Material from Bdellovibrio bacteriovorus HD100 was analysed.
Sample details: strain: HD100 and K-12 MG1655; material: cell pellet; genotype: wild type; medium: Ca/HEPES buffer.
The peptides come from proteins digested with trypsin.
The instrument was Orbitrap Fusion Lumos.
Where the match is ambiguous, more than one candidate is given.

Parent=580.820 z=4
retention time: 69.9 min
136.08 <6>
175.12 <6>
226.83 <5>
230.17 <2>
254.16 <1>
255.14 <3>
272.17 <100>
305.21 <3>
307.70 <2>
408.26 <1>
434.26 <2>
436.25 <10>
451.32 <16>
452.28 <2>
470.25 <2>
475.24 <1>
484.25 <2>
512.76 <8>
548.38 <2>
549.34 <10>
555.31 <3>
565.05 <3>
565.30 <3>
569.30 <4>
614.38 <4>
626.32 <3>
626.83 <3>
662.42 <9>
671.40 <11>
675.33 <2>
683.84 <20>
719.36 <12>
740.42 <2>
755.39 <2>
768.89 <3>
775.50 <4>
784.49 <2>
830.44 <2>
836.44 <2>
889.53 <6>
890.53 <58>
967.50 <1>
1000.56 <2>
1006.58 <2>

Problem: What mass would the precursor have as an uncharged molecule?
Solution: It comes to 2319.251 Da, via (m/z − 1.00728) × 4.

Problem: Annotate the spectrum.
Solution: 451.32 y1; 614.38 y2; 307.70 y2^2+; 671.40 y3; 784.49 y4; 452.28 b1; 830.44 b4; 967.50 b5; 484.25 b5^2+; 512.76 b6^2+; 569.30 b7^2+; 626.32 b8^2+; 683.84 b9^2+; 719.36 b10^2+; 768.89 b11^2+; 475.24 b5-18^2+; 675.33 b9-17^2+; 136.08 imm. Y; 305.21 intact tag; 626.83 b8^2+ 13C

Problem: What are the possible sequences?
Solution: (tmtpro)-FYQSHGINDAVLGYK(tmtpro), 0.99

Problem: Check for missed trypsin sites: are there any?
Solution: Missed sites: 0.